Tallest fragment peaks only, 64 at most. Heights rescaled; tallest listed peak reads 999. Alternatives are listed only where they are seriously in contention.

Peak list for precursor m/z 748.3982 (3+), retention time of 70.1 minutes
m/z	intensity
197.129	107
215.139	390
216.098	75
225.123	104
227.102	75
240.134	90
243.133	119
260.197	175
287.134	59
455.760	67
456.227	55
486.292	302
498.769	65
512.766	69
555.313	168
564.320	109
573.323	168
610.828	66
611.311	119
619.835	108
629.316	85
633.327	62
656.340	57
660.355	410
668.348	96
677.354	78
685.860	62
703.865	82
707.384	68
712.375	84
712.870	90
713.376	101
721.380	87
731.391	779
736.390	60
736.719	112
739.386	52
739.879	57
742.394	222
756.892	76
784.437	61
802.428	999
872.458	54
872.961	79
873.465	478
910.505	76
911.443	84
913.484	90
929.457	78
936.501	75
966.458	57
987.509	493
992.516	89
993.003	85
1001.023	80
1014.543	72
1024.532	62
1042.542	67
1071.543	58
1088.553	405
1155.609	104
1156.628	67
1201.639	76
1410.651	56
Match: ELEKEGKDILTNAAASSPELK
Confidence in the match: 99%
Mods: none
Formula: C96H163N25O36
Theoretical neutral mass: 2242.1693 Da
Explained intensity: 78%
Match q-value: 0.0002
Ions assigned: 215.14: a2; 216.10: int TN; 225.12: b2-H2O; 227.10: int PE; 243.13: b2; 260.20: y2; 287.13: int TNA; 456.23: b8-H2O^2; 486.29: y4; 512.77: b9-H2O^2; 555.31: y5-H2O; 573.32: y5; 619.84: b11-H2O^2; 629.32: b5; 660.36: y6; 677.35: b12-NH3^2; 685.86: b12^2; 712.38: b13-H2O^2; 712.87: b13-NH3^2; 713.38: y7-H2O; 721.38: b13^2; 731.39: y7; 742.39: precursor-H2O^3; 756.89: b14^2; 802.43: y8; 872.46: y17^2; 872.96: y17^2 iso1; 873.47: y9; 911.44: b8-H2O; 929.46: b8; 936.50: y18^2; 987.51: y10; 1001.02: y19^2; 1014.54: a9; 1024.53: b9-H2O; 1042.54: b9; 1088.55: y11; 1201.64: y12

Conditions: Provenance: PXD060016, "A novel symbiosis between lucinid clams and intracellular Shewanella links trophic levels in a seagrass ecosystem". Sample details: organism: Loripes orbiculatus with symbionts (Candidatus Thiodiazotropha taylori, Shewanella sp.); material: gill tissue; setting: intertidal seagrass sediment. Cleaved with trypsin. Instrument: Q Exactive HF, HCD.